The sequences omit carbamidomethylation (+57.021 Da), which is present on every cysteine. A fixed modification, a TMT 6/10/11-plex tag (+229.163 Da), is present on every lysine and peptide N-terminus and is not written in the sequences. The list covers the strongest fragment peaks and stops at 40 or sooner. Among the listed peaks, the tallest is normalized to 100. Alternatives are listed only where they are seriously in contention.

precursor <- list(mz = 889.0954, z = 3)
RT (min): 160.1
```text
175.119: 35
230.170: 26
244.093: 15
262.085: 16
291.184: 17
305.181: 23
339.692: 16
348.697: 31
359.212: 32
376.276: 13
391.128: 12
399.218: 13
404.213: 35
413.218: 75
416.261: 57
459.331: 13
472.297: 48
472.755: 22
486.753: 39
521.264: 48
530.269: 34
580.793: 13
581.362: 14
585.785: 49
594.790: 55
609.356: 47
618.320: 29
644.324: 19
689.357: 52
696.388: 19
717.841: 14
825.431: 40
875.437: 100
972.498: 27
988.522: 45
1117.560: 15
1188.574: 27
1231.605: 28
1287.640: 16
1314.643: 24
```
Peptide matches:
* ELHSEFSEVM(+15.99)NEIWASDQIR, 99%
Molecular formula: C113[13C]4H178N29[15N]O39S; Calculated monoisotopic mass: 2664.2693 Da; Error: -1.8 ppm; Order not shown by the fragments: S16-D17, Q18-I19
Annotation:
175.12  y1
230.17  tag ion
244.09  NE internal
262.09  M(+15.99)N internal
305.18  b3²⁺
339.69  b4-H2O²⁺
348.70  b4²⁺
359.21  b1
391.13  M(+15.99)NE internal
404.21  b5-H2O²⁺
413.22  b5²⁺
416.26  y3
472.30  b2
486.75  b6²⁺
521.26  b7-H2O²⁺
530.27  b7²⁺
581.36  a3
585.79  b8-H2O²⁺
594.79  b8²⁺
609.36  b3
618.32  y5
644.32  b9²⁺
689.36  y6
696.39  b4
717.84  b10²⁺
825.43  b5
875.44  y7
972.50  b6
988.52  y8
1117.56  y9
1188.57  b8
1231.61  y10
1287.64  b9
1314.64  y11-CH4SO

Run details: Origin (species): Homo sapiens. Conditions of this sample: material: lung tissue; clinical group: never-smoker lung adenocarcinoma without EGFR or ALK alteration; extract: tryptic peptides, high-pH reversed-phase fraction, global proteome; fraction: 19. Peptides were generated by digestion with trypsin. Instrument and fragmentation method: Q Exactive, HCD.